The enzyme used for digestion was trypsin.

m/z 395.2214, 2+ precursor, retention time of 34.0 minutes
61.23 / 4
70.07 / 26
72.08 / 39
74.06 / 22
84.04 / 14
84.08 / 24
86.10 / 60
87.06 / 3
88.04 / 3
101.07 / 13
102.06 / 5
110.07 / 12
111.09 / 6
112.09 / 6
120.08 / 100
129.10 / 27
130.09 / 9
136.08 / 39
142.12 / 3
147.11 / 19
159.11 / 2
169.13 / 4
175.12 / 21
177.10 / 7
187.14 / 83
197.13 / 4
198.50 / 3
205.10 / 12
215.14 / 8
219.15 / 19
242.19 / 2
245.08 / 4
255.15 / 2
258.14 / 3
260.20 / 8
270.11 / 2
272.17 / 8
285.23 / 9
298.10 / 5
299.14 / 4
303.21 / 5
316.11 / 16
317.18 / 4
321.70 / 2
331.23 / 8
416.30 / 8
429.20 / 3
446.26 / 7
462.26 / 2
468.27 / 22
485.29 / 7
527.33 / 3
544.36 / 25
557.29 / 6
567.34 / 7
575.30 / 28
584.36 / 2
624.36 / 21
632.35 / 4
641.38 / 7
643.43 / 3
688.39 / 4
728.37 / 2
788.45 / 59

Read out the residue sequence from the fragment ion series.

From precursor m/z 395.2214 and charge 2+, the neutral mass comes to 788.428 Da.

For the y series, read from the C-terminus and start from water plus a proton (19.018):
y1 147.11: +128.09 = K
y2 260.20: +113.09 = L/I
y3 331.23: +71.03 = A
y4 446.26: +115.03 = D
y5 575.30: +129.04 = E
y6 688.39: +113.09 = L/I
Step from the final y ion to the whole peptide (MH+): 101.05 = T

Match: TLEDALK, calculated mass 788.428 Da. Caveat: nothing in these steps tells L from I.

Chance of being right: 99%
Labelled peaks:
ion	m/z
a1+	74.06
immonium E-H2O	84.04
immonium K-NH3	84.08
immonium L/I	86.10
immonium D	88.04
immonium E	102.06
y1-H2O+	129.10
y1-NH3+	130.09
y1+	147.11
a2+	187.14
b2-H2O+	197.13
b2+	215.14
y2-H2O+	242.19
y2+	260.20
int EDA-H2O	298.10
int EDA	316.11
y3+	331.23
int LEDA	429.20
y4+	446.26
y5-H2O+	557.29
y5+	575.30
y6+	688.39